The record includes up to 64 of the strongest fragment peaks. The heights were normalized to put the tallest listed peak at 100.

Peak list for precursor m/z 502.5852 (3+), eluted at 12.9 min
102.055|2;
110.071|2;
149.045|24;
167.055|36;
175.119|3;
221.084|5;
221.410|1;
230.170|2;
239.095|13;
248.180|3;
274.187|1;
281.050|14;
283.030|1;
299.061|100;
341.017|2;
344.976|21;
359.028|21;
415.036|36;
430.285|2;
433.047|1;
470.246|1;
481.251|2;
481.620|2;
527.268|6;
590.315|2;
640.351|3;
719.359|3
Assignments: 527.268 y5; 640.351 y6; 175.119 y1; 719.359 b4; 590.315 b3; 481.251 p-CH4SO^3+; 430.285 b2; 110.071 H immonium; 230.170 intact tag; 102.055 E immonium; 470.246 y4
Plausible peptides:
  (tmt)-VTC(cam)EM(ox)LGSHAR: 90%
Modified residues: a TMT 6/10/11-plex tag on the N-terminus, carbamidomethylation on C3 and oxidation on M5; Chemical formula: C58[13C]4H105N18[15N]O20S2; Bonds covered: 7 of 10; Protein match: Nickel pincer cofactor biosynthesis protein LarB (larB, A0A6P1ZNA3); Protein positions: 139-149; Taxon: Oceanidesulfovibrio marinus; Residues whose order the peaks leave open: V1-T2, S8-A10

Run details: The origin of the sample is Oceanidesulfovibrio marinus. Experimental condition: run type: fraction series; strain: CS1; material: cells. The enzyme used for digestion was trypsin. Which instrument and fragmentation? Q Exactive Plus and HCD.